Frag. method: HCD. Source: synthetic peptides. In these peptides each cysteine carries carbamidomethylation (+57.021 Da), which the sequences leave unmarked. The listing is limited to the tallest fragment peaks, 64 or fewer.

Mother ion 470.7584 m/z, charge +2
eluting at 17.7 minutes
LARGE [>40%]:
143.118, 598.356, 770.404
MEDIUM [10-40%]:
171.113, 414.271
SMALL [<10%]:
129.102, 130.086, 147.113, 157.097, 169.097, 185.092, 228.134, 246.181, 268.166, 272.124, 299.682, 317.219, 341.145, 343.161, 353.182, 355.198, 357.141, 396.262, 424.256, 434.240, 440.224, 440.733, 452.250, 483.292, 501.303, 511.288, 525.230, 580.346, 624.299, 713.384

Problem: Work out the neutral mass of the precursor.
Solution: The expression (m/z − 1.00728) × 2 evaluates to 939.502 Da.

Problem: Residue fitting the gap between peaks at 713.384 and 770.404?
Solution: The difference is 57.020, which corresponds to glycine (G), residue mass 57.021.

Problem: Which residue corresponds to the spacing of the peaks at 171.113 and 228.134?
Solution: Observed 57.021, residue mass 57.021, matched to glycine (G).

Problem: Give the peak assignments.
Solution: 147.113 (y1 +K), 246.181 (y2 +V), 317.219 (y3 +A), 414.271 (y4 +P), 501.303 (y5 +S), 598.356 (y6 +P), 299.682 (y6 2+), 713.384 (y7 +D), 770.404 (y8 +G), 171.113 (b2 +AV), 228.134 (b3 +G), 343.161 (b4 +D), 624.299 (b7 +PSP), 129.102 (y1-H2O), 130.086 (y1-NH3), 396.262 (y4-H2O), 483.292 (y5-H2O), 580.346 (y6-H2O), 143.118 (a2), 157.097 (int VG), 169.097 (int PA), 185.092 (int PS), 268.166 (int PAV), 272.124 (int VGD), 353.182 (int PSPA), 355.198 (int SPAV), 357.141 (int GDPS), 452.250 (int PSPAV)

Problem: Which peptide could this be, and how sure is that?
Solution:
- AVGDPSPAVK [99%]

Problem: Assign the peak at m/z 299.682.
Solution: Assignment for m/z 299.682: y6 2+, i.e. the last 6 residues (PSPAVK), charge 2+.

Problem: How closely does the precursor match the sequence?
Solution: Compared with the calculated m/z (470.7585), the error amounts to -0.3 ppm.

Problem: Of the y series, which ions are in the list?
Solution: y1, y2, y3, y4, y5, y6, y7 and y8.

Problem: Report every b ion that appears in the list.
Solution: b2, b3, b4 and b7.